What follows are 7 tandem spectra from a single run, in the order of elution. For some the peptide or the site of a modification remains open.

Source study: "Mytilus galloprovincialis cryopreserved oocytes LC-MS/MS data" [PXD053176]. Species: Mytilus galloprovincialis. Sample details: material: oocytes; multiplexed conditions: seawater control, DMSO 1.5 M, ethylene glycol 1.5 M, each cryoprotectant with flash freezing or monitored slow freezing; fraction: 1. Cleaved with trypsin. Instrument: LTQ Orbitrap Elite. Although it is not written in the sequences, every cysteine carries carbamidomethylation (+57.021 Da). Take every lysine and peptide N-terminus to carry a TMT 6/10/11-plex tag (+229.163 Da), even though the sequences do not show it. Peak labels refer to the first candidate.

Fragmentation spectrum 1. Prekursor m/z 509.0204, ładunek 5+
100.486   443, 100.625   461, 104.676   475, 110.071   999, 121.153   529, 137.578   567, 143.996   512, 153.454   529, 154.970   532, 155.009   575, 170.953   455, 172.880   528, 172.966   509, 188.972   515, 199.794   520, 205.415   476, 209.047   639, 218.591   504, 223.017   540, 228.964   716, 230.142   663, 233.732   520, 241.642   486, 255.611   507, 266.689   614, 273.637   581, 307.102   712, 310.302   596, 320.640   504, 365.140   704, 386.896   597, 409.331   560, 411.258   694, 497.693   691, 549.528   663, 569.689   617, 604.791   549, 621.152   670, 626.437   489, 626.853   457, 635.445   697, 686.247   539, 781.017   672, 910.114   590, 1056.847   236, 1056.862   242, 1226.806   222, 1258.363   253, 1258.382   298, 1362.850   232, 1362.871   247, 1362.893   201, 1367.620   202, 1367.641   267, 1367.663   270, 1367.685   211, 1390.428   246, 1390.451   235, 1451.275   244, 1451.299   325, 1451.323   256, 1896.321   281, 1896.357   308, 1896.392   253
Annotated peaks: -
Peptide call: no reliable match
Neutral mass: 2540.066 Da

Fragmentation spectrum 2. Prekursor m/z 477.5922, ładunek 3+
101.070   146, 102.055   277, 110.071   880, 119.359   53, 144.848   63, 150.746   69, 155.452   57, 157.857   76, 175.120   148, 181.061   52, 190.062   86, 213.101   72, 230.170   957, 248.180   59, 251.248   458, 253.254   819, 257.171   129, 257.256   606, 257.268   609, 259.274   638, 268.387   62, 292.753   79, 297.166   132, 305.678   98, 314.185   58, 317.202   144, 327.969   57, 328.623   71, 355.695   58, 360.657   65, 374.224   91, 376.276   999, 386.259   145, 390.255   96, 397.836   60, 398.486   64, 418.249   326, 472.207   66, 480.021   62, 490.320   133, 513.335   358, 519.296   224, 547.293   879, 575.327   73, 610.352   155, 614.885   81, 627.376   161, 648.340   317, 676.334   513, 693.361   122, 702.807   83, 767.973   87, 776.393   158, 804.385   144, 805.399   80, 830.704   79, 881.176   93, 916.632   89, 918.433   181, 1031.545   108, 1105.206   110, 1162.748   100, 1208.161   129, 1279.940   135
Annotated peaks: 376.276 y1, 230.170 whole tag, 110.071 imm H, 547.293 b3, 676.334 b4, 513.335 y2, 418.249 b2, 648.340 a4, 102.055 imm E, 519.296 a3, 918.433 b6, 627.376 y3, 776.393 a5, 610.352 y3-NH3, 101.070 imm Q, 804.385 b5, 317.202 b1, 257.171 y2^2, 305.678 y3-NH3^2, 390.255 a2
Peptide call: STEEQNHK
Estimated probability: 95%
Other candidates: n/a
Protein: Uncharacterized protein (MGAL_10B042898, A0A8B6G341)
Neutral mass: 1429.755 Da

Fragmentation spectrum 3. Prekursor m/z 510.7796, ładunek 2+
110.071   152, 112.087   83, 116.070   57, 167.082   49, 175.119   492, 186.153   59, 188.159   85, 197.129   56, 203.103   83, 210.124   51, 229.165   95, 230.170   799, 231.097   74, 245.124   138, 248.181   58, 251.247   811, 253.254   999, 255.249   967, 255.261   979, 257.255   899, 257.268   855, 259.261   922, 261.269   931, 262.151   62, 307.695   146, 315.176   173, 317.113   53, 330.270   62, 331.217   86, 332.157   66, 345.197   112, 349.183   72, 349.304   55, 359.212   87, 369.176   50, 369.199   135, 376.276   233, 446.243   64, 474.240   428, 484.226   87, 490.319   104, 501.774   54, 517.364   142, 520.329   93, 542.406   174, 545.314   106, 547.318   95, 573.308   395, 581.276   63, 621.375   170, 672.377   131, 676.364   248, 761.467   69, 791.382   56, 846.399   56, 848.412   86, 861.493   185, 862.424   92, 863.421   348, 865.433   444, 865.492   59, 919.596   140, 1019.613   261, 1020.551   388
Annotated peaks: 230.170 whole tag, 175.119 y1, 474.240 b2, 573.308 b3, 1020.551 precursor, 676.364 y6, 245.124 y2-NH3, 672.377 b4, 345.197 b1, 545.314 a3, 547.318 y5, 112.087 imm R-NH3, 349.183 y3, 332.157 y3-NH3, 446.243 a2, 262.151 y2, 501.774 precursor-H2O^2
Peptide call: DEVVSSR
Estimated probability: 80%
Other candidates: n/a
Neutral mass: 1019.545 Da

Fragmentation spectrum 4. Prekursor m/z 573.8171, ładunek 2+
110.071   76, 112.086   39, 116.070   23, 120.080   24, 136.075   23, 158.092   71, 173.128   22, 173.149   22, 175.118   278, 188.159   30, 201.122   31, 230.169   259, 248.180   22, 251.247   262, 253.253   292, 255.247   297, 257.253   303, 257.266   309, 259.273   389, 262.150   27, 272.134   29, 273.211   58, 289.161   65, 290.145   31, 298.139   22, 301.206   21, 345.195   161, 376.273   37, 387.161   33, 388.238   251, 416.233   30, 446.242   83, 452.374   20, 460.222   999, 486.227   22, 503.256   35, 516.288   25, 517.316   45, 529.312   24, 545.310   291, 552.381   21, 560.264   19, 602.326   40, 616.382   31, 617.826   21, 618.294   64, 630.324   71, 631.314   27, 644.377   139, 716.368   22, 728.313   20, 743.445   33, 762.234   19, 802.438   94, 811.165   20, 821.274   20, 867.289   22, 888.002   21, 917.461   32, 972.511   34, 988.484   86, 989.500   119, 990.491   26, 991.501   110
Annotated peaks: 545.310 b3, 175.118 y1, 230.169 whole tag, 345.195 b1, 644.377 b4, 802.438 y7, 446.242 b2, 158.092 y1-NH3, 517.316 a3, 602.326 y5, 112.086 imm R-NH3, 503.256 y4, 972.511 b7, 743.445 b5, 387.161 y3-NH3, 616.382 a4, 290.145 y2, 272.134 y2-H2O, 486.227 y4-NH3
Peptide call: DTVVVNDR
Estimated probability: 95%
Other candidates: n/a
Neutral mass: 1145.620 Da

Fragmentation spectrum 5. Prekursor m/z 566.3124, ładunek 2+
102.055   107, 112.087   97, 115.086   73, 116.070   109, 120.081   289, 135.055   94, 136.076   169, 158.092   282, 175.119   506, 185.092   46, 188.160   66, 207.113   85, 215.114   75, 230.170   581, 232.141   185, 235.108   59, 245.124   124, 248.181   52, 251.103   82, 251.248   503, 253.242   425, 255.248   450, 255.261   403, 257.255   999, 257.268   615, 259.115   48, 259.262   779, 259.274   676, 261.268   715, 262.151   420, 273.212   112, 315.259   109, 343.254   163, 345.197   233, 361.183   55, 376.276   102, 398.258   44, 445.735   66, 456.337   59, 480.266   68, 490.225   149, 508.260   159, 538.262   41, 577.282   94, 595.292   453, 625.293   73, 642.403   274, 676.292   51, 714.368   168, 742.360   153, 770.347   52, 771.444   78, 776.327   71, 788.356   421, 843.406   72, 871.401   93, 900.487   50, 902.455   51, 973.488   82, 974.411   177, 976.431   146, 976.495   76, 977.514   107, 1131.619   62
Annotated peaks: 230.170 whole tag, 175.119 y1, 158.092 y1-NH3, 642.403 b4, 232.141 y2, 343.254 b1, 490.225 y4, 315.259 a1, 102.055 imm E, 112.087 imm R-NH3, 771.444 b5, 215.114 y2-NH3, 1131.619 precursor, 456.337 b2, 361.183 y3, 676.292 y6, 900.487 b6
Peptide call: LIADEEGR
Estimated probability: 90%
Other candidates: n/a
Protein: Uncharacterized protein (MGAL_10B024930, A0A8B6F283)
Neutral mass: 1130.610 Da

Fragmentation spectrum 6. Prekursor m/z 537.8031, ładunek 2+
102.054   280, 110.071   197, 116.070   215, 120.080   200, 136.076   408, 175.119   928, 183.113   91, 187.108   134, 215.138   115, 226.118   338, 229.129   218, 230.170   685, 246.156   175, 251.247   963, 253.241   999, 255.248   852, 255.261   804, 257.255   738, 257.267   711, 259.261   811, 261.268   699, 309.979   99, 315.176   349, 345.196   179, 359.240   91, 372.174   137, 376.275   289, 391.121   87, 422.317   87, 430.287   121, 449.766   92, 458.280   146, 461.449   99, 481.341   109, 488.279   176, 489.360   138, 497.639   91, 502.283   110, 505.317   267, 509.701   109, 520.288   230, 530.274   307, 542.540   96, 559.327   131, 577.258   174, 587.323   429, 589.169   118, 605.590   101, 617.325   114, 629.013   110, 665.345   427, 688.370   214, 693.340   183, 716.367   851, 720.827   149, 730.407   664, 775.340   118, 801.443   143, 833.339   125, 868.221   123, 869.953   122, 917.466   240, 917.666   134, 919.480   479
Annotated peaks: 175.119 y1, 716.367 b4, 230.170 whole tag, 730.407 y6, 587.323 b3, 102.054 imm E, 229.129 y2-NH3, 688.370 a4, 345.196 b1, 488.279 y4, 246.156 y2, 458.280 b2, 372.174 internal IEE, 559.327 a3, 430.287 a2, 617.325 y5, 359.240 y3
Peptide call: DIEELAR
Estimated probability: 85%
Other candidates: n/a
Neutral mass: 1073.592 Da

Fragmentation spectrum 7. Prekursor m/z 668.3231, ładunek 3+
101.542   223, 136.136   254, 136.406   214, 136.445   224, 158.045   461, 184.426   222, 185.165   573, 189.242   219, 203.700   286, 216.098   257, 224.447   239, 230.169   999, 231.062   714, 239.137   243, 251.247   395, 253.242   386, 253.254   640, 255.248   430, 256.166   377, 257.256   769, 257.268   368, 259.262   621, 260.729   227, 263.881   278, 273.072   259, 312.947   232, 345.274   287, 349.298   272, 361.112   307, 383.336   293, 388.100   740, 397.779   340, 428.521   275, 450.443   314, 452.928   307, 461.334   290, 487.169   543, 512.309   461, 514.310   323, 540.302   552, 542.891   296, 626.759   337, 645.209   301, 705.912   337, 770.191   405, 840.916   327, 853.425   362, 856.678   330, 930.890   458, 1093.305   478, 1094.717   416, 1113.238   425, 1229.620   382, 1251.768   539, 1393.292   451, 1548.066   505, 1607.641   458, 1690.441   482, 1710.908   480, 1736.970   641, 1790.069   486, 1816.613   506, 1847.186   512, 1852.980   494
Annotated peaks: -
Peptide call: unknown
Neutral mass: 2001.947 Da